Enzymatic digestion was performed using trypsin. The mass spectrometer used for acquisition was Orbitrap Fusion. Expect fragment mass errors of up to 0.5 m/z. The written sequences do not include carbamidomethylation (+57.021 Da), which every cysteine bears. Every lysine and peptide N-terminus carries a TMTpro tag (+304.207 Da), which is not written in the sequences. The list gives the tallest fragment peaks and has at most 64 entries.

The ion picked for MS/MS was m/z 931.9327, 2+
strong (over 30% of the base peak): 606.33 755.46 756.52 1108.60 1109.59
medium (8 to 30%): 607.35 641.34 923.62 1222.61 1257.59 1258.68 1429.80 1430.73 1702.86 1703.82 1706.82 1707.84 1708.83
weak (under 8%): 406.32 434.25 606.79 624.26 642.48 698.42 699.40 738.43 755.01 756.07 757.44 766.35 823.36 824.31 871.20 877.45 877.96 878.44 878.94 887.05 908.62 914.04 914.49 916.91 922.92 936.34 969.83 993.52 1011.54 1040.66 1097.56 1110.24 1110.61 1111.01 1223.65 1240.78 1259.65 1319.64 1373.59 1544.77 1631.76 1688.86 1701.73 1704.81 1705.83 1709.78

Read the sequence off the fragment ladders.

Precursor m/z = 931.9327, charge = 2+, neutral mass = 1861.851 Da.

For the y series, read from the C-terminus and start from water plus a proton (19.018):
y 641.34: +622.32 = an unassigned stretch
y 698.42: +57.08 = G
y 755.46: +57.04 = G
y 1040.66: +285.20 = a gap (could be E + R, or V + W, in either order)
y 1097.56: +56.90 = G
y 1257.59: +160.03 = C(+57.02)
y 1429.80: +172.21 = a gap (could be A + T, or D + G, in either order)
Going from the last y ion to the whole peptide (MH+): 433.06 = E with the terminal +304.21

b series, read from the N-terminus, beginning at a proton (1.007):
b1 434.25: +433.24 = E with the terminal +304.21
b3 606.33: +172.08 = a gap (could be A + T, or D + G, in either order)
b4 766.35: +160.02 = C(+57.02)
b5 823.36: +57.01 = G
b6 936.34: +112.98 = L/I
b7 993.52: +57.18 = G
b8 1108.60: +115.08 = D
b 1222.61: +114.01 = tentatively N, or G + G
b 1319.64: +97.03 = P
b 1544.77: +225.13 = a gap (could be P + Q, in either order)
b 1631.76: +86.99 = S
b 1688.86: +57.10 = G
From the last b ion to the whole peptide (MH+ - H2O): 155.99 = R

So far the sequence reads E<gap 172.08>CGLGDGGP<gap 225.13>SGR, with masses in place of the unread parts. L = Leu or Ile.

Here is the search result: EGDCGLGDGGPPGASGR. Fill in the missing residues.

- GD: calculated 172.048, observed 172.08
- PGA: calculated 225.111, observed 225.13
Its calculated mass is 1861.855 Da, and the precursor gives 1861.851.

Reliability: secure, 99%
Interpreted peaks:
755.46	y9
1108.60	b8
1109.59	b8 M+1
606.33	b3
1257.59	y14
1222.61	b10
641.34	y7
1429.80	y16
1223.65	b10 M+1
434.25	b1
908.62	a6
823.36	b5
766.35	b4
993.52	b7
624.26	y7-NH3
1544.77	b14
698.42	y8
1319.64	b11
936.34	b6
1040.66	y12
1688.86	b16
642.48	y7 M+1
1631.76	b15
406.32	a1
1097.56	y13